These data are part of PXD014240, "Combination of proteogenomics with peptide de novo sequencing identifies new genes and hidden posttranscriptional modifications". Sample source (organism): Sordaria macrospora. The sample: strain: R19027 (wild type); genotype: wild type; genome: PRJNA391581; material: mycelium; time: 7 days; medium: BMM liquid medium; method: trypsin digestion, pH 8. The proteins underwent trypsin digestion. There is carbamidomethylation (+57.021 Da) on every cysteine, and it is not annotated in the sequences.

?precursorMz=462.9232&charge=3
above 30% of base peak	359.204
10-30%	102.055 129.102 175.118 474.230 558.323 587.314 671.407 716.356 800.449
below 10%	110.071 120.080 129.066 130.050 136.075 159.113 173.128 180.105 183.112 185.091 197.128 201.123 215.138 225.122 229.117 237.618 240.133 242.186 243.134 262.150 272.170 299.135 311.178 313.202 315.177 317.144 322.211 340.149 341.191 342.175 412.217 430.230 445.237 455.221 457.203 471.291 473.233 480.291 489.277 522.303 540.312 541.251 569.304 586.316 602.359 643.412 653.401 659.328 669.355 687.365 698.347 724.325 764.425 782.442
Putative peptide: LKGATSLEIDPSR
Posterior probability: 98%
Modifications: none | Mass error: -2.6 ppm | Backbone bonds with an ion: 9 of 12 | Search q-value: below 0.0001 | Protein: Uncharacterized protein (SMACR_01567, A0A8S9A1I9) | Species: Sordaria macrospora | Precursor neutral mass: 1385.748 Da | Order not fixed by the main ion series: L1-K2, G3-T5
Peak assignments: 359.204 y3, 587.314 y5, 474.230 y4, 716.356 y6, 800.449 b8, 558.323 b6, 175.118 y1, 102.055 E immonium, 671.407 b7, 180.105 y3^2, 698.347 y6-H2O, 540.312 b6-H2O, 173.128 int(SL-CO), 229.117 int(ID), 341.191 y3-H2O, 342.175 y3-NH3, 262.150 y2, 201.123 int(SL), 243.134 int(LE), 215.138 int(LE-CO), 782.442 b8-H2O, 653.401 b7-H2O, 225.122 int(LE-H2O), 185.091 int(PS), 237.618 y4^2, 242.186 b2, 569.304 y5-H2O, 643.412 a7, 317.144 int(GATS), 129.066 int(GA), 471.291 b5, 183.112 int(SL-H2O), 457.203 y4-NH3